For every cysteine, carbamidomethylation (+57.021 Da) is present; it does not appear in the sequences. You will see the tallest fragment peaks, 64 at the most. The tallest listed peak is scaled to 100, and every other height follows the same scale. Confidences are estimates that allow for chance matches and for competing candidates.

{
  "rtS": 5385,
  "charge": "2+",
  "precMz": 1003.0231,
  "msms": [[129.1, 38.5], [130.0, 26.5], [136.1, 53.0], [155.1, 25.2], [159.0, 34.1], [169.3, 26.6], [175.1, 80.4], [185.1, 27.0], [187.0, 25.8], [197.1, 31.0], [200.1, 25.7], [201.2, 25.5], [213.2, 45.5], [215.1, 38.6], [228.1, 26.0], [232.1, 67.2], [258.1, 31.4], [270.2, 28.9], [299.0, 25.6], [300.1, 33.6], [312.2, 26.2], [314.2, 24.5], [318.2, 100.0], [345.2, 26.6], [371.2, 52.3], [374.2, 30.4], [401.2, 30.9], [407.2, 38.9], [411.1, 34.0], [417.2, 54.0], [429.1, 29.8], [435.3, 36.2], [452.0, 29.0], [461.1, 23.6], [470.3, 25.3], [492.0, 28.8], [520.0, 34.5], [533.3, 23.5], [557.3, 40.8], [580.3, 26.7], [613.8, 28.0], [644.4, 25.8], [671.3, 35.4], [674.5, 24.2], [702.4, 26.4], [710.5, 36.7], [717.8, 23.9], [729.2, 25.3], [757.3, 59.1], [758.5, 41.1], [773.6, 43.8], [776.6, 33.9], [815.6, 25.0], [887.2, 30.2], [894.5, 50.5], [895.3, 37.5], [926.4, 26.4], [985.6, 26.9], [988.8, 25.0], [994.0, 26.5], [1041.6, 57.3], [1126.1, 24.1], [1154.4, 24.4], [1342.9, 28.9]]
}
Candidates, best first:
#1 FSTVIDSTLFHSLPVEGR 0.99
Mods: none | Chemical formula: C91H141N23O28 | Calculated mass: 2004.0316 Da | Precursor error: +0.0 ppm | Bonds covered: 9 of 17 | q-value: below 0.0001 | Residues whose order the peaks leave open: F1-V4, I5-D6, S7-L9, S12-L13, V15-E16
Explained peaks: 175.1 -> y1; 232.1 -> y2; 318.2 -> b3-H2O; 407.2 -> a4; 417.2 -> b4-H2O; 435.3 -> b4; 557.3 -> y5; 757.3 -> y7; 773.6 -> b14++; 894.5 -> y8; 994.0 -> prec-H2O++; 1041.6 -> y9; 1342.9 -> y12

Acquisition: Species sampled: Mycolicibacterium smegmatis. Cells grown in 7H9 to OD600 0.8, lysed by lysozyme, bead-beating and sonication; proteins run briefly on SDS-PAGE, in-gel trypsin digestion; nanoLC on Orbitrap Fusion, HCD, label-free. Recorded for this sample: material: whole cells; medium: Middlebrook 7H9; time: mid-exponential phase (OD600 0.8); genotype: nagA deletion mutant. Protein cleavage by trypsin. Spectra from Orbitrap Fusion. Expect fragment mass errors of up to 0.5 m/z.